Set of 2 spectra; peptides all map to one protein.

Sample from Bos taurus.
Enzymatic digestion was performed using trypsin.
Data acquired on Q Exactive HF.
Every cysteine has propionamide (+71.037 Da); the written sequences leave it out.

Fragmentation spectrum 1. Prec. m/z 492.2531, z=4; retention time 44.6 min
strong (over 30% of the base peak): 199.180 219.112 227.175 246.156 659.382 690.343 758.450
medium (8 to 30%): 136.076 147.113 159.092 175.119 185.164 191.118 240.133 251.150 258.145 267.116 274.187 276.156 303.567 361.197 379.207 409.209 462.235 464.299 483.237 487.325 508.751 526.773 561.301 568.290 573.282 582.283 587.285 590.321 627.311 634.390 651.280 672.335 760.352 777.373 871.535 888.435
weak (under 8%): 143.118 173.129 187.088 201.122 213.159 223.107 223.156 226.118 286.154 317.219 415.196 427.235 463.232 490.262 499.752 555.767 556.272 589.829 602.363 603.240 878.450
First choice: KAGSTGEEKQFLEVWEK, 99%
Peak assignments: 147.11 = y1 | 159.09 = immonium W | 223.11 = y3-NH3++ | 240.13 = b3-NH3 | 258.15 = y2-H2O | 276.16 = y2 | 415.20 = int. EVW | 427.24 = b5-H2O | 462.24 = y3 | 499.75 = b10-H2O++ | 508.75 = b10++ | 561.30 = y4 | 573.28 = b11-H2O++ | 582.28 = b11++ | 672.34 = y5-H2O | 690.34 = y5 | 760.35 = b8 | 888.44 = b9

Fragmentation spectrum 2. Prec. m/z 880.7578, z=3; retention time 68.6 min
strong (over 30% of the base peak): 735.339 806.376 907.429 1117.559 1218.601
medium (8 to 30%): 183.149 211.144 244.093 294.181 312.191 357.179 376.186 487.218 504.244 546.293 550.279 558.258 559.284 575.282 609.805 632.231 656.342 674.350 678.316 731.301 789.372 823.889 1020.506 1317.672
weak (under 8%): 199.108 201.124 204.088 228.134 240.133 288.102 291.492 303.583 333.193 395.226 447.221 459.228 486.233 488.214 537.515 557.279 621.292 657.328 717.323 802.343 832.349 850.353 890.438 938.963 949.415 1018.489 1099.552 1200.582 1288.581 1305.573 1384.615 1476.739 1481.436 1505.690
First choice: QDLFAVDTQM[+15.9949]GTVTPLTAGGSGGSWK, 99%
Peak assignments: 183.15 = int. PL-CO | 199.11 = int. TP | 201.12 = int. TV | 211.14 = int. PL | 244.09 = b2 | 294.18 = int. TPL-H2O | 312.19 = int. TPL | 333.19 = y2 | 357.18 = b3 | 376.19 = int. DLF | 447.22 = int. DLFA | 459.23 = y4-H2O | 486.23 = b4-H2O | 487.22 = b4-NH3 | 504.24 = b4 | 550.28 = y12-H2O++ | 557.28 = b5-H2O | 558.26 = b5-NH3 | 559.28 = y12++ | 575.28 = b5 | 609.81 = y13++ | 621.29 = y6 | 656.34 = b6-H2O | 657.33 = b6-NH3 | 674.35 = b6 | 678.32 = y7 | 717.32 = y8-H2O | 735.34 = y8 | 789.37 = b7 | 806.38 = y9 | 890.44 = b8 | 907.43 = y10 | 1018.49 = b9 | 1020.51 = y11 | 1099.55 = y12-H2O | 1117.56 = y12 | 1200.58 = y13-H2O | 1218.60 = y13 | 1305.57 = b12-H2O | 1317.67 = y14 | 1505.69 = b14-H2O

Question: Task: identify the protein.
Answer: Acylamino-acid-releasing enzyme (APEH, P80227).

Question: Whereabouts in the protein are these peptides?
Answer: KAGSTGEEKQFLEVWEK (108-124), QDLFAVDTQMGTVTPLTAGGSGGSWK (384-409).

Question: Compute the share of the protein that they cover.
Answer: Residue count: 43 covered of 730 total (6%).